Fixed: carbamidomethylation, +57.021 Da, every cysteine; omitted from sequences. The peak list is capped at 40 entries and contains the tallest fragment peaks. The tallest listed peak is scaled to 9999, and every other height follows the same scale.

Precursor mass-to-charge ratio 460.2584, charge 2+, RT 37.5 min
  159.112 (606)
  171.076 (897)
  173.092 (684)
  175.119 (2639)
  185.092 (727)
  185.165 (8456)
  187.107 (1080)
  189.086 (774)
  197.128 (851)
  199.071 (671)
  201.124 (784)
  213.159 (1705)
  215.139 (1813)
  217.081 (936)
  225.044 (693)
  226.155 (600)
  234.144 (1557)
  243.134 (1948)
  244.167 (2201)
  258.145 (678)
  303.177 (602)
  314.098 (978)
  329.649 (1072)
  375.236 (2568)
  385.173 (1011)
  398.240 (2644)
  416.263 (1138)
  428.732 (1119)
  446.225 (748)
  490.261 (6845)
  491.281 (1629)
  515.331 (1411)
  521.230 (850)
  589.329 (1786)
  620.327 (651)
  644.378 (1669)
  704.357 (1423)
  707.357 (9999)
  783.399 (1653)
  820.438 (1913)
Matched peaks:
ion	m/z
y2	234.144
y5	491.281
y6	620.327
y7	707.357
y8	820.438
b2	213.159
a2	185.165
internal SGI	258.145
Rank 1: VISESGISK
P(correct): 0.99
PTMs: none
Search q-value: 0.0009
From protein: Indole-3-glycerol phosphate synthase (trpC, O67657)
Location: 212-220
Protein's organism: Aquifex aeolicus
Specificity: one end was not made by the enzyme
Residues whose order the peaks leave open: S5-I7, S8-K9

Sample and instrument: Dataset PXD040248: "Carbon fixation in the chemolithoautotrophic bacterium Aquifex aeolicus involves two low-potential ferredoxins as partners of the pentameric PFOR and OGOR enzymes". The sample originates from Aquifex aeolicus. Sample conditions: strain: VF5; material: cells; medium: SME mineral medium with thiosulfate under H2/CO2; time: late exponential phase; extract: total protein extract (5% SDS), S-Trap digestion. Proteins were proteolysed with trypsin. Fragment spectra were generated by HCD and measured on Q Exactive.